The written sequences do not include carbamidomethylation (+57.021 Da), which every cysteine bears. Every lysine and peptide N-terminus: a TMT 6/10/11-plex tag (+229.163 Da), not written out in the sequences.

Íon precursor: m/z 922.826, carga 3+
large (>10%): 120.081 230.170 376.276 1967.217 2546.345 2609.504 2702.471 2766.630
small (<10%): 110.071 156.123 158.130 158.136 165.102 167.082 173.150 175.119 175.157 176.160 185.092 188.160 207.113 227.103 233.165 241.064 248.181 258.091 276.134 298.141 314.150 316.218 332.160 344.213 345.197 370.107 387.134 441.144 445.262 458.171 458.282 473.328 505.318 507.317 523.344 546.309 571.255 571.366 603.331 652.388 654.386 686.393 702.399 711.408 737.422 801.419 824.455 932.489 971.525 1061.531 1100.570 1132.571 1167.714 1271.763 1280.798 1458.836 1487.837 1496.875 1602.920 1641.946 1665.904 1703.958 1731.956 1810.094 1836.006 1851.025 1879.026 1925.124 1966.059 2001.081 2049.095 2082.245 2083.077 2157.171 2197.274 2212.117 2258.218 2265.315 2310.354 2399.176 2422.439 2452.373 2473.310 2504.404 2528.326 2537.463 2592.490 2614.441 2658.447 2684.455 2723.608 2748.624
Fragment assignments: 376.276 (y1) | 523.344 (y2) | 654.386 (y3) | 801.419 (y4) | 344.213 (b1) | 445.262 (b2) | 546.309 (b3) | 603.331 (b4) | 702.399 (b5) | 932.489 (b7) | 1061.531 (b8) | 1132.571 (b9) | 1602.920 (b11) | 1731.956 (b12) | 1879.026 (b13) | 1966.059 (b14) | 737.422 (y4-CH4SO) | 824.455 (y5-CH4SO) | 971.525 (y6-CH4SO) | 1100.570 (y7-CH4SO) | 1641.946 (y10-CH4SO) | 2001.081 (y13-CH4SO) | 2157.171 (y15-CH4SO) | 2258.218 (y16-CH4SO) | 2049.095 (b15-CH4SO) | 316.218 (a1) | 1703.958 (a12) | 1851.025 (a13) | 120.081 (imm F) | 230.170 (intact tag)
Call: NTTGVTEEALKEFSM(ox)MFK (prob. 85%)
Matched intensity: 23%
Bonds covered: 15 of 17
Protein match: Spectrin alpha chain, non-erythrocytic 1 (SPTAN1, Q13813)
Protein positions: 2316-2333
Species: Homo sapiens
Neutral mass: 2765.456 Da
Stretches of unproven order: T6-E7, L10-K11

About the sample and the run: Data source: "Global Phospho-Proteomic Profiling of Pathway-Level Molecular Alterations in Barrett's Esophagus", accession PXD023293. Organism(s): Homo sapiens. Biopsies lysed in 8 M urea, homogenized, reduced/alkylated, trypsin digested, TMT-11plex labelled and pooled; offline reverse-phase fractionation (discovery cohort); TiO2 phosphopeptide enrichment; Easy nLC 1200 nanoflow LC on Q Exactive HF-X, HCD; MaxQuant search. The sample: material: esophageal biopsy; multiplexed: Barrett's esophagus, paired adjacent normal and non-Barrett's control biopsies. Proteins were subjected to digestion with trypsin. Instrument | Q Exactive HF-X. Peaks come from MaxQuant's processed lists, in which most multiply charged fragments are given as 1+.